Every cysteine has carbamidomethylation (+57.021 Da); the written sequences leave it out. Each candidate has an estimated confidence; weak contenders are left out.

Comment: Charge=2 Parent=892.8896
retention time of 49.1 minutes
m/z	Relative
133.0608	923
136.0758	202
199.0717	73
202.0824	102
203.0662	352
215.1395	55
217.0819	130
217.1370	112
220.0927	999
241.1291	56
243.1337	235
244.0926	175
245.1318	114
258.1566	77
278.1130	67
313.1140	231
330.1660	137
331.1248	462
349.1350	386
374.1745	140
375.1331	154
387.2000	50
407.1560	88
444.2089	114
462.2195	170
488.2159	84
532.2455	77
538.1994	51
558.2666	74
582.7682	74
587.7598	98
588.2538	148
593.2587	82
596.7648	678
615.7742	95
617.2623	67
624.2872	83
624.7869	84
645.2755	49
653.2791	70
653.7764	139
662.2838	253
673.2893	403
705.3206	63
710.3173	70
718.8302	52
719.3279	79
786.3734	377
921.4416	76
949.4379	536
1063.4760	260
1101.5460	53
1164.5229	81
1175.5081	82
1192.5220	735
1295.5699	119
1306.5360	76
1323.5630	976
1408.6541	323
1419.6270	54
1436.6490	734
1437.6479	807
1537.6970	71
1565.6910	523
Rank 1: TREGNDLYNEMIESN
Est. probability: 0.99
Mods: none | Theoretical neutral mass: 1783.7683 Da | Share of listed intensity explained: 94% | Bonds covered: 12 of 14 | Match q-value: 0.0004 | Source protein: ATP synthase subunit beta (atpD, P26527) | Protein positions: 196-210 | Protein's organism: Synechocystis sp. | Specificity: one end was not made by the enzyme | Order not shown by the fragments: T1-R2, G4-N5
Assigned peaks: y1 = 133.06, y2 = 220.09, y3 = 349.14, y4 = 462.22, y5 = 593.26, b2 = 258.16, b3 = 387.20, b5 = 558.27, b6 = 673.29, b7 = 786.37, b8 = 949.44, b9 = 1063.48, b9^2 = 532.25, b10 = 1192.52, b10^2 = 596.76, b11 = 1323.56, b11^2 = 662.28, b12 = 1436.65, b12^2 = 718.83, b13 = 1565.69, y2-H2O = 202.08, y2-NH3 = 203.07, y3-H2O = 331.12, y4-H2O = 444.21, b2-NH3 = 241.13, b10-H2O^2 = 587.76, b10-NH3^2 = 588.25, b11-NH3 = 1306.54, b11-H2O^2 = 653.28, b11-NH3^2 = 653.78, b12-NH3 = 1419.63, b12-NH3^2 = 710.32, a8 = 921.44, a10 = 1164.52, a11 = 1295.57, a12 = 1408.65, a13 = 1537.70, int(ES-H2O) = 199.07, int(IE-CO) = 215.14, int(ES) = 217.08, int(MI-CO) = 217.14, int(IE) = 243.13, int(NE) = 244.09, int(MI) = 245.13, int(YN) = 278.11, int(IES) = 330.17, int(EMI) = 374.17, int(NEM) = 375.13, int(YNE) = 407.16, int(NEMI) = 488.22, int(YNEM) = 538.20, imm(Y) = 136.08, b12^2+i = 719.33, b12+i = 1437.65

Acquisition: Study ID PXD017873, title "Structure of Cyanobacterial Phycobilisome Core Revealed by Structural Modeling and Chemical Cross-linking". The sample analysed here came from Synechocystis sp. PCC 6803 substr. GT-S. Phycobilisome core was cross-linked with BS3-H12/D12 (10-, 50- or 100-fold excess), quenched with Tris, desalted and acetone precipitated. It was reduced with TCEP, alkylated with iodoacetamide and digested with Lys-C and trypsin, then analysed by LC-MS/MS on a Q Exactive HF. Recorded for this sample: treatment: BS3 chemical cross-linking. Peptides were generated by digestion with trypsin. Acquisition was done on Q Exactive HF.